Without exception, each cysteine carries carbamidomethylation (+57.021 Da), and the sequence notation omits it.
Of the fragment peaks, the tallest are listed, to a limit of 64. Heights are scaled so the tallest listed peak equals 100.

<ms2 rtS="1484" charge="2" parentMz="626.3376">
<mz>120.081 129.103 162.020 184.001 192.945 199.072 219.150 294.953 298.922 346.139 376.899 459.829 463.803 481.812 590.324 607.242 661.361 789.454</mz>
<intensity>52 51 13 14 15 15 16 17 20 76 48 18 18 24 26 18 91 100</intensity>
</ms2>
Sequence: ESFVKATVQSR
Probability correct: 0.90
PTMs: none
Share of listed intensity explained: 57%
Organism: Homo sapiens
Observed mass: 1250.661 Da
Identified fragments:
789.454 → y7
661.361 → y6
346.139 → b3-H2O
120.081 → imm F
590.324 → y5
199.072 → b2-H2O

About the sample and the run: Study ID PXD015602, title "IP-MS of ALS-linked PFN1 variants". Organism of origin: Homo sapiens. The peptides result from digestion with trypsin. Spectra were acquired by HCD fragmentation; the instrument was Q Exactive.